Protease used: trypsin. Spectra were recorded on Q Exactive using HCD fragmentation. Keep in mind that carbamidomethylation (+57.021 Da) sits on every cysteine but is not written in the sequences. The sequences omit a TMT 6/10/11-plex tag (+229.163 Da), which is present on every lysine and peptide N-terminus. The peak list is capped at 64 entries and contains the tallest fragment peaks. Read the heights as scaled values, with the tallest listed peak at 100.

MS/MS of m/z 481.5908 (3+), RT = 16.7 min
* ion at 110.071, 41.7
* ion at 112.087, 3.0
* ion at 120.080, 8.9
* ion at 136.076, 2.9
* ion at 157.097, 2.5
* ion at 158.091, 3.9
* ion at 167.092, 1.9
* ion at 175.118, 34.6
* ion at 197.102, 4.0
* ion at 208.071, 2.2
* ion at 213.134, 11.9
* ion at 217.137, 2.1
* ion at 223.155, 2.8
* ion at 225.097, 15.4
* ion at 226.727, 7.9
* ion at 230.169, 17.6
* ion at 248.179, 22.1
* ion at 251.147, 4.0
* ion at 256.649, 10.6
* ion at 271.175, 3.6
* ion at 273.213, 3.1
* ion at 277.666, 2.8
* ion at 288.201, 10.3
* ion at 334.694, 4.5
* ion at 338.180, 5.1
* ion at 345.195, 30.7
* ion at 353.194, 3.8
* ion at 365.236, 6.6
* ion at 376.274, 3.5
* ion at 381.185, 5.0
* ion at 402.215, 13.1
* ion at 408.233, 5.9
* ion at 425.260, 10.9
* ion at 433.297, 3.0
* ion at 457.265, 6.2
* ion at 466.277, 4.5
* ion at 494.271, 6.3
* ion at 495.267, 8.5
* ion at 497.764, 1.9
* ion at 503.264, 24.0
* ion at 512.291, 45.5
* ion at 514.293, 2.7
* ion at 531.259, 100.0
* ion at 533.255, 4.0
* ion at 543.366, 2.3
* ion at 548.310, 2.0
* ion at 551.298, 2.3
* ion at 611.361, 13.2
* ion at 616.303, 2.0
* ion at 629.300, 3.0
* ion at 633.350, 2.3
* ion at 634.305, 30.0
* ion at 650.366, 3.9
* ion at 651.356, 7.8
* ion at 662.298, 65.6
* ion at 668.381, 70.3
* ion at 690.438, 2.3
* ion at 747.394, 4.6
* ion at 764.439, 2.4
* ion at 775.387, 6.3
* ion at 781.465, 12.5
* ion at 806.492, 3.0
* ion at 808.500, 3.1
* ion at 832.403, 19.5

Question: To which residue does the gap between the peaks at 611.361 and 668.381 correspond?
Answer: A gap of 57.020 fits glycine (G), residue mass 57.021.

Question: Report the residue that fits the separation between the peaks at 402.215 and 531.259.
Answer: Observed difference: 129.044. Matching residue: glutamate (E). Residue mass: 129.043.

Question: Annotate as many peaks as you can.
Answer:
y1 +R	175.12
y2 +L	288.20
y3 +H	425.26
y3^2	213.13
y4 +S	512.29
y4^2	256.65
y5 +V	611.36
y6 +G	668.38
y6^2	334.69
y7 +L	781.47
b1 +N(+0.98)	345.20
b2 +G	402.22
b3 +E	531.26
b4 +M	662.30
b5 +L	775.39
b6 +G	832.40
y1-NH3	158.09
y2-NH3	271.18
y3-NH3	408.23
y4-NH3	495.27
y6-H2O	650.37
y6-NH3	651.36
y7-NH3	764.44
a3	503.26
a4	634.31
a5	747.39
int(GV)	157.10
int(SH-CO)	197.10
int(HL-CO)	223.16
int(SH)	225.10
int(HL)	251.15
int(SHL)	338.18
int(GVSH)	381.19
Imm-H	110.07
Imm-R-NH3	112.09
intact tag	230.17

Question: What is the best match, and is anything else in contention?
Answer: N(+0.98)GEMLGVSHLR
Match probability: 99%

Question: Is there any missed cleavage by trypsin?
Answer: Missed cleavages: none.

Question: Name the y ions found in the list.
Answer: y1, y2, y3, y4, y5, y6 and y7.

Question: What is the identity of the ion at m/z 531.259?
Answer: That's b3 at m/z 531.259, in other words the first 3 residues (NGE), charge 1+.